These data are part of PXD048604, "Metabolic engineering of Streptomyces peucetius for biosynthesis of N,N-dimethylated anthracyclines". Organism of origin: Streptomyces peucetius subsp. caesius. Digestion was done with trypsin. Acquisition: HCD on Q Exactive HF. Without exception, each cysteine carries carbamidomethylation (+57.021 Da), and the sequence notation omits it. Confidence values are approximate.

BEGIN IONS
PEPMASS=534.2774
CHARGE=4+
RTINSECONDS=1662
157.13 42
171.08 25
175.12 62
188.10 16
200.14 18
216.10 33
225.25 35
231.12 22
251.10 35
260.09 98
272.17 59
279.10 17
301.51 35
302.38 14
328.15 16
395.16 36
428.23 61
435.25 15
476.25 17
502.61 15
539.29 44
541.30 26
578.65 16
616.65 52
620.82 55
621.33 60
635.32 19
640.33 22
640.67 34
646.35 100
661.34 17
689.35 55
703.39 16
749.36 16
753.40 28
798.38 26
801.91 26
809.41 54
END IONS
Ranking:
* SGAADINKHYTTGPNYLRR: 90%
Mods: none
Elemental formula: C92H144N30O29
Precursor error: +4.2 ppm
Intensity explained: 34%
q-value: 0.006
Measured neutral mass: 2133.080 Da
Residues whose order the peaks leave open: S1-A3, D5-N7, T11-R18
Matched peaks:
  175.12 y1
  188.10 a3
  216.10 b3
  539.29 y9++
  616.65 y15+++
  620.82 y10++
  621.33 y10++ 13C
  640.33 y16+++
  689.35 y11++
  753.40 y12++
  801.91 y13-NH3++